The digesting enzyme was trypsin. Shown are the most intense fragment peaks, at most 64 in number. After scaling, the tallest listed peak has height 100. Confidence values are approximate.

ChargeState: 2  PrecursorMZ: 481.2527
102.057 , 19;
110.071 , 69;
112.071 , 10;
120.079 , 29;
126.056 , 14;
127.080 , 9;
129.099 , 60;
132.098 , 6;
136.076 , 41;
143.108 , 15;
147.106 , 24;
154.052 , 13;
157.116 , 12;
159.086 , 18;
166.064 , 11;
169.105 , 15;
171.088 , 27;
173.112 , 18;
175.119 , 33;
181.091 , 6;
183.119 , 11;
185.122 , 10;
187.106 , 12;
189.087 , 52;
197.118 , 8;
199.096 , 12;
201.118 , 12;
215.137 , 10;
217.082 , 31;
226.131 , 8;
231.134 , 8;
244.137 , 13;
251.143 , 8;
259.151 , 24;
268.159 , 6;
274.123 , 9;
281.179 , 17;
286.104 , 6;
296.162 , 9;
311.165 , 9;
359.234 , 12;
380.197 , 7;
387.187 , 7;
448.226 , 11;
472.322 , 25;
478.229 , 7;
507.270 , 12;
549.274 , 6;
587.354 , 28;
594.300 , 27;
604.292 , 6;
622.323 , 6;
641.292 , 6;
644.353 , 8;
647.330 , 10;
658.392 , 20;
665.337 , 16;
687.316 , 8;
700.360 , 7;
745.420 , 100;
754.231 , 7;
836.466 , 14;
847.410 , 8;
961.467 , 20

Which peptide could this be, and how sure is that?
SESADLIAR (firm)

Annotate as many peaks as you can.
175.119 [y1] | 189.087 [a2] | 217.082 [b2] | 286.104 [b3-H2O] | 359.234 [y3] | 387.187 [internal-SADL] | 472.322 [y4] | 587.354 [y5] | 658.392 [y6] | 745.420 [y7]

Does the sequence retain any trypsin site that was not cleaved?
No missed sites.

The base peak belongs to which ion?
m/z 745.420 is identified as y7, representing the last 7 residues (SADLIAR), charge 1+.